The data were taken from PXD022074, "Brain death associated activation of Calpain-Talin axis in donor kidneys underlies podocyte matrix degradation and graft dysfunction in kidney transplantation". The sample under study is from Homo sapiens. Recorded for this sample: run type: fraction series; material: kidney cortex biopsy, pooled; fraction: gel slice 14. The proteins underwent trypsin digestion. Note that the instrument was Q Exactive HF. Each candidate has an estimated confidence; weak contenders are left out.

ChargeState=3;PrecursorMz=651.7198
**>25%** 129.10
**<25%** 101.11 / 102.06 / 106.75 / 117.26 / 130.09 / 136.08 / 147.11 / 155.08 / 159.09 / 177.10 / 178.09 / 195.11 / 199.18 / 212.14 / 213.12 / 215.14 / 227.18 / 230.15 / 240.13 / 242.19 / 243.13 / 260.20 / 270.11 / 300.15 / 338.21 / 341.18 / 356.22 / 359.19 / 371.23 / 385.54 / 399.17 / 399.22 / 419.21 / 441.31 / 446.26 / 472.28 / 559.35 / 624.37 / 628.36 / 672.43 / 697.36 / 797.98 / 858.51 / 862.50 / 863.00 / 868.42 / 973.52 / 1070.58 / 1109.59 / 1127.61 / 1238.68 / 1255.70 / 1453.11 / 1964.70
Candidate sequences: {"TKEILLKGPDWILGEIK": "very high"}
Modifications: none
Error: +1.5 ppm
Matched intensity: 93%
Bond coverage: 13 of 16
Protein: NADH dehydrogenase [ubiquinone] flavoprotein 1, mitochondrial (NDUFV1, P49821)
Residues: 65-81
Organism: Homo sapiens
Order taken from the database: T1-K2, G14-E15
Fragment ions: 101.11 -> Imm-K, 102.06 -> Imm-E, 129.10 -> y1-H2O, 130.09 -> y1-NH3, 147.11 -> y1, 155.08 -> int(GP), 159.09 -> Imm-W, 199.18 -> int(IL-CO), 212.14 -> b2-H2O, 213.12 -> b2-NH3, 215.14 -> int(EI-CO), 227.18 -> int(IL), 230.15 -> b2, 242.19 -> y2-H2O, 243.13 -> int(EI), 260.20 -> y2, 270.11 -> int(GPD), 300.15 -> int(LGE), 338.21 -> int(EIL-H2O), 341.18 -> b3-H2O, 356.22 -> int(EIL), 359.19 -> b3, 371.23 -> y3-H2O, 399.17 -> int(PDW), 446.26 -> y4, 472.28 -> b4, 559.35 -> y5, 628.36 -> y11++, 672.43 -> y6, 797.98 -> y14++, 858.51 -> y7, 862.50 -> y15++, 863.00 -> y15++ iso1, 973.52 -> y8, 1070.58 -> y9, 1109.59 -> y10-H2O, 1127.61 -> y10, 1238.68 -> y11-NH3, 1255.70 -> y11